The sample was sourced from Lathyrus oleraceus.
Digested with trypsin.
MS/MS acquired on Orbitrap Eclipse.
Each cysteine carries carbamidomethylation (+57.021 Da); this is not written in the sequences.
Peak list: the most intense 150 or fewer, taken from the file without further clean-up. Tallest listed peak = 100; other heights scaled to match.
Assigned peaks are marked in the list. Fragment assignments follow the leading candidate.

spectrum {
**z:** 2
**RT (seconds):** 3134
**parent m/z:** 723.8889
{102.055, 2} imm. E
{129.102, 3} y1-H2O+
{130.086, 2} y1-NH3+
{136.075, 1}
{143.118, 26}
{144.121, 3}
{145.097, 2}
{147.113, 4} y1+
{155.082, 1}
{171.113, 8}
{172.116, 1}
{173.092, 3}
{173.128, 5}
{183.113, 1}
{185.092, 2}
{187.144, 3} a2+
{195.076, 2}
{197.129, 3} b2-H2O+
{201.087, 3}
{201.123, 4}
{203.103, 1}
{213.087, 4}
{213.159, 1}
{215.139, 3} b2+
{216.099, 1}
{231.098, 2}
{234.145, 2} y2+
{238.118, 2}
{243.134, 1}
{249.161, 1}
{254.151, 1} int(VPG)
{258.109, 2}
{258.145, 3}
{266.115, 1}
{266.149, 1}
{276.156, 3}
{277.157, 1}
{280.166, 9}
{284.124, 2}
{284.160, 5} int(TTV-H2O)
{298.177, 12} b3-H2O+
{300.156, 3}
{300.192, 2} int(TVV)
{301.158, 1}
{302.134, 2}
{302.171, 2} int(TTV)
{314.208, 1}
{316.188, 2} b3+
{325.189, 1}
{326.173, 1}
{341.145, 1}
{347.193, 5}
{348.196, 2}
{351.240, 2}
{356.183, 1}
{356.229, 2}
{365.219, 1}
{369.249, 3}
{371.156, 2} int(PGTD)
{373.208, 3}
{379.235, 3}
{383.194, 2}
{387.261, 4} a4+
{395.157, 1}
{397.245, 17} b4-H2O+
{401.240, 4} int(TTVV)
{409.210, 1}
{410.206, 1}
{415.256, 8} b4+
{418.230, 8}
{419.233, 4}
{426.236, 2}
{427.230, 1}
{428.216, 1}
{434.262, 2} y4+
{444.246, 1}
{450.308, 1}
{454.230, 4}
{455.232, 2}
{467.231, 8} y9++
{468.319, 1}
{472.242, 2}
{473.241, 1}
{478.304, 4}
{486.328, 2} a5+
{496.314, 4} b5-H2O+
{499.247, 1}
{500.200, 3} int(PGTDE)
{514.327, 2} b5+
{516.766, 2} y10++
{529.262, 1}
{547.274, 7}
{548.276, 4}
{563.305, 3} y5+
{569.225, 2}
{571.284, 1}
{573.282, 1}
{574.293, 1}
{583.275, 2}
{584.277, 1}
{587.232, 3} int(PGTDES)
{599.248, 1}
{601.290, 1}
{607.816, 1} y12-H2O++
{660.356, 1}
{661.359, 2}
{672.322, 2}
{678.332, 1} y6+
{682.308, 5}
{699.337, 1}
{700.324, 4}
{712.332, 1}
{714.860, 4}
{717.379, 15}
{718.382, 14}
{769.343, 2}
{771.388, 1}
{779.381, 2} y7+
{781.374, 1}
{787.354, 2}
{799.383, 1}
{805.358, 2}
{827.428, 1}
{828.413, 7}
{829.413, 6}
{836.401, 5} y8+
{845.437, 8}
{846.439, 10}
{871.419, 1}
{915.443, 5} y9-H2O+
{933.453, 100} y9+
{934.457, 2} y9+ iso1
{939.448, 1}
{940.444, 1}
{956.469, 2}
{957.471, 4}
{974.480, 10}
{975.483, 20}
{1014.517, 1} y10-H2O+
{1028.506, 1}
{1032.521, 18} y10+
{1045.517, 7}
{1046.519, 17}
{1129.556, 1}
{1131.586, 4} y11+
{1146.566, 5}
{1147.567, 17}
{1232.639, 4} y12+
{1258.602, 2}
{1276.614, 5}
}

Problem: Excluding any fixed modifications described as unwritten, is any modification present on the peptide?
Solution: None to report.

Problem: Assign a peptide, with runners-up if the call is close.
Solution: LTTVVPGTDESISK
Probability: 0.99
Another precursor seems to contribute: GLETAEQGLEAAEK, 2+, precursor 723.36. Ions: b2+ 171.113, y2+ 276.156, b3+ 300.156, y3+ 347.193, y4+ 418.230, b5+ 472.242, y5+ 547.274, y6+ 660.356, y7+ 717.379, y8+ 845.437, y9+ 974.480, y10+ 1045.517, y11+ 1146.566